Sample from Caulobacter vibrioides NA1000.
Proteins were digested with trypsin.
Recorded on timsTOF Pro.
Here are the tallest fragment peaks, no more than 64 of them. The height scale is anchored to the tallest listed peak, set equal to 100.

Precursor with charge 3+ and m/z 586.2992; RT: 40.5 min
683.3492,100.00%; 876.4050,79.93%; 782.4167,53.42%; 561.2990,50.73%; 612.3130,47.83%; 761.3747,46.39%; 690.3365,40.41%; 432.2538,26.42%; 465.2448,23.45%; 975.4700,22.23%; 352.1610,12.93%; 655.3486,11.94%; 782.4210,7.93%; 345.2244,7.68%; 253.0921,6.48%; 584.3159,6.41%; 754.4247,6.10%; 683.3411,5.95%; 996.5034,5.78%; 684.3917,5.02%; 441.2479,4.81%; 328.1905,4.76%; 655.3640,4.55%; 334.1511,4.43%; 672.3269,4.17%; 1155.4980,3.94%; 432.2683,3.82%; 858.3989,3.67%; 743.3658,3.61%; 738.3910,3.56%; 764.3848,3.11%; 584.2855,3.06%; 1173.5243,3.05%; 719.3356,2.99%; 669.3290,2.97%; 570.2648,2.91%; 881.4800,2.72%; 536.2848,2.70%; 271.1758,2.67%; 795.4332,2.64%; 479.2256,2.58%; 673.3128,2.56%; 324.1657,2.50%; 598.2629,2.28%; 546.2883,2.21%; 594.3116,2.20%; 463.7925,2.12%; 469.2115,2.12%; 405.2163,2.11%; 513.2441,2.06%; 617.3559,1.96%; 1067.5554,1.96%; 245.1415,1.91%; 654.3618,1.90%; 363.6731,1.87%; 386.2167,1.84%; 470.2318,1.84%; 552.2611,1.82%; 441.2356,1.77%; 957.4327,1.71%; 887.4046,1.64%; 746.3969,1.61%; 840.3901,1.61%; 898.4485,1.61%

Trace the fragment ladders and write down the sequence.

Precursor m/z 586.2992, charge 3+, neutral mass 1755.876 Da.

y series, C-terminal residue first, counted from water plus a proton (19.018):
y? 345.2244: +326.2066 = an unresolved gap
y? 432.2538: +87.0294 = S
y? 561.2990: +129.0452 = E
y? 690.3365: +129.0375 = E
y? 761.3747: +71.0382 = A
y? 876.4050: +115.0303 = D
y? 975.4700: +99.0650 = V
Gap from the last y ion to MH+: 781.41 = an unresolved gap

b series | from N-terminus | start H+ (1.007):
b2 253.0921: +252.0848 = perhaps D + H (order unknown)
b3 352.1610: +99.0689 = V
b4 465.2448: +113.0838 = L/I
b5 612.3130: +147.0682 = F
b6 683.3492: +71.0362 = A
b7 782.4210: +99.0718 = V
b8 881.4800: +99.0590 = V
b9 996.5034: +115.0234 = D
b10 1067.5554: +71.0520 = A

Partial sequence: <gap 252.0848>VLFAVVDAEES<gap 326.2066>. Leu and Ile weigh the same, so both are written L.

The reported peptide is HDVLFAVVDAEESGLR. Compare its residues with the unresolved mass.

HD accounts for the 252.0848 gap (calc. 252.086).
GLR accounts for the 326.2066 gap (calc. 326.207).
Whole peptide: calculated 1755.879 Da, measured 1755.876.

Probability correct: 99%
Identified fragments:
- y3, 345.2244
- y4, 432.2538
- y5, 561.2990
- y6, 690.3365
- y7, 761.3747
- y8, 876.4050
- y9, 975.4700
- b2, 253.0921
- b3, 352.1610
- b4, 465.2448
- b5, 612.3130
- b6, 683.3492
- b7, 782.4210
- b8, 881.4800
- b8^2+, 441.2479
- b9, 996.5034
- b10, 1067.5554
- y2-NH3, 271.1758
- y6-H2O, 672.3269
- y6-NH3, 673.3128
- y7-H2O, 743.3658
- y8-H2O, 858.3989
- b3-H2O, 334.1511
- b5-H2O, 594.3116
- a3, 324.1657
- a5, 584.3159
- a7, 754.4247